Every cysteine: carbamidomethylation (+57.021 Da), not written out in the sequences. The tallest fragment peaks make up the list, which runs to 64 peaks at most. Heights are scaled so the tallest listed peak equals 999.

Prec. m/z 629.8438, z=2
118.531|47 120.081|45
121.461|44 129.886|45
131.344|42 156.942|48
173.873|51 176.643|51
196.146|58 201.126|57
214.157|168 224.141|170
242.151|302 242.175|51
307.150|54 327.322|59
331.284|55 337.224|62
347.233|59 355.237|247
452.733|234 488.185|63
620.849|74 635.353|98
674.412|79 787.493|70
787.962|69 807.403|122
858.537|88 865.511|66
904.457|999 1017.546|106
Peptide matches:
  QLIPGDEFALR	highly likely, 90%
PTMs: none
Elemental formula: C57H91N15O17
Calculated monoisotopic mass: 1257.6717 Da
Precursor error: +1.0 ppm
Cleavages seen: 4 of 10
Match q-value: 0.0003
Protein match: Insulin gene enhancer protein ISL-1 (ISL1, P61371)
Neutral mass: 1257.673 Da
Labelled peaks:
118.531|47[n/a] 120.081|45[imm. F]
121.461|44[n/a] 129.886|45[n/a]
131.344|42[n/a] 156.942|48[n/a]
173.873|51[n/a] 176.643|51[n/a]
196.146|58[n/a] 201.126|57[n/a]
214.157|168[a2] 224.141|170[b2-H2O]
242.151|302[b2] 242.175|51[n/a]
307.150|54[n/a] 327.322|59[n/a]
331.284|55[n/a] 337.224|62[b3-H2O]
347.233|59[n/a] 355.237|247[b3]
452.733|234[y8++] 488.185|63[n/a]
620.849|74[n/a] 635.353|98[y5]
674.412|79[n/a] 787.493|70[n/a]
787.962|69[n/a] 807.403|122[y7]
858.537|88[n/a] 865.511|66[n/a]
904.457|999[y8] 1017.546|106[y9]

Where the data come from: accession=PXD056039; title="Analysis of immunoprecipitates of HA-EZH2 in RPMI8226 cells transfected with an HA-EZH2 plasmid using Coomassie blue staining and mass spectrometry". Sample source (organism): Homo sapiens. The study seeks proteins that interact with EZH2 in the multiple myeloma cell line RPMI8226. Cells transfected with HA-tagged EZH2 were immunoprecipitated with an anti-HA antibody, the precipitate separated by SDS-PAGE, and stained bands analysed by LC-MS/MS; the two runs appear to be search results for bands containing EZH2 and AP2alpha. Sample conditions: strain: RPMI8226; material: myeloma cell line immunoprecipitate; genotype: transfected with HA-EZH2 plasmid; treatment: anti-HA immunoprecipitation (bait HA-EZH2); extract: anti-HA immunoprecipitate, SDS-PAGE gel band, trypsin digest. The digesting enzyme was trypsin. Run on LTQ Orbitrap, fragmented with HCD.